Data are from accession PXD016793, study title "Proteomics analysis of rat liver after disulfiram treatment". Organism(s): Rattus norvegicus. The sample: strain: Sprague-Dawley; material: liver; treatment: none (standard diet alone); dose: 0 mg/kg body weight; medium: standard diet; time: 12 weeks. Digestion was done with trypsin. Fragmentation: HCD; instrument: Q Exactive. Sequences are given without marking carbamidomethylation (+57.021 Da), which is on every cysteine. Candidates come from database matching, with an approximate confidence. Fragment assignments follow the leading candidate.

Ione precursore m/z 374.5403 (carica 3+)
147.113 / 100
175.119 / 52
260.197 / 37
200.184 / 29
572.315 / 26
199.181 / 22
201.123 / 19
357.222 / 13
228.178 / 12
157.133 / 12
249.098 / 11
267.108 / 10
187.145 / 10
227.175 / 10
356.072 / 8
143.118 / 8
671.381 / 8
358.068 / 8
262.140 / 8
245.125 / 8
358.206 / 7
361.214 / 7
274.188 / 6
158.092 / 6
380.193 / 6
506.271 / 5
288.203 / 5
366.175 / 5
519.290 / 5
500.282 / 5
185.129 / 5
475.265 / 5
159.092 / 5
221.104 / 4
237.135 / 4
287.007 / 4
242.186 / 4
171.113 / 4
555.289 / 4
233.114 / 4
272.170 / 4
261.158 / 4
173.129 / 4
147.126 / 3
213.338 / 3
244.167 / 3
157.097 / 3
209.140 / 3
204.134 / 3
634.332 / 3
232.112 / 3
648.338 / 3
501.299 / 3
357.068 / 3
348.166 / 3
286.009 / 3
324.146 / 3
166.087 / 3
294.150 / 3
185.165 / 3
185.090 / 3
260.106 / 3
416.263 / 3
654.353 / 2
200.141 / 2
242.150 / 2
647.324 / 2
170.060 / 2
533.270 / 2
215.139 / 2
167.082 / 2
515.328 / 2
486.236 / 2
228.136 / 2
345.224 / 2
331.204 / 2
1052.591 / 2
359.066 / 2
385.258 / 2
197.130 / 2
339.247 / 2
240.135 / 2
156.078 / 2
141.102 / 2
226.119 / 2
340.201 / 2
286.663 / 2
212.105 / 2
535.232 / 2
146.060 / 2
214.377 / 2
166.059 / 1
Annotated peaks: a2 at 157.133, y1-NH3 at 158.092, y1 at 175.119, b2 at 185.129, b4++ at 226.119, y2 at 274.188, y5++ at 286.663, internal EHV-H2O at 348.166, internal EHV at 366.175, internal LEH at 380.193, y4 at 475.265, y5-NH3 at 555.289, y5 at 572.315, y6-NH3 at 654.353, y6 at 671.381
Suggested sequence: ALEHVPNSVR (99%)
Mods: none
Elemental formula: C48H80N16O15
Theoretical neutral mass: 1120.5989 Da
Bonds covered: 6 of 9
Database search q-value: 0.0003
Neutral mass: 1120.599 Da
Stretches of unproven order: A1-L2, E3-H4, N7-S8